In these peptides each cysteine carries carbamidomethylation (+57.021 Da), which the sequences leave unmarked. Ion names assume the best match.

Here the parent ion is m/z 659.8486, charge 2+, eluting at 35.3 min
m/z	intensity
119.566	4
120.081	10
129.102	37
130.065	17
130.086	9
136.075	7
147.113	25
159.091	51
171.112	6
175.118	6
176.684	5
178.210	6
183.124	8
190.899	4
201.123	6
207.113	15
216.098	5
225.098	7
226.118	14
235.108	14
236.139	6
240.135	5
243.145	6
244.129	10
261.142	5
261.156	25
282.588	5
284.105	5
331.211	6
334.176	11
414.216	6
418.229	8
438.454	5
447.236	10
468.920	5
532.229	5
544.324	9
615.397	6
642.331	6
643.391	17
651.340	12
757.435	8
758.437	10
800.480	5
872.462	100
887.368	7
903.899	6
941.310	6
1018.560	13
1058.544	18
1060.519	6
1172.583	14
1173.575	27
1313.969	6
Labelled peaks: 147.113 y1, 261.156 y2, 447.236 y3, 183.124 b1, 544.324 b4, 643.391 b5, 757.435 b6, 872.462 b7, 1058.544 b8, 1172.583 b9, 129.102 y1-H2O, 130.086 y1-NH3, 243.145 y2-H2O, 244.129 y2-NH3, 414.216 b3-NH3, 615.397 a5, 651.340 p-NH3++, 120.081 imm. F, 159.091 imm. W
Assignment: (+26)-RTFLVNDWNK
Probability: 0.75
Alternative assignments: something unlisted, probability 0.25

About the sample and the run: Organism: Flavobacterium johnsoniae UW101. The sample: strain: UW101; extract: SDS-PAGE gel bands, trypsin digest. Proteolysis was carried out with trypsin. Which instrument? Orbitrap Fusion Lumos.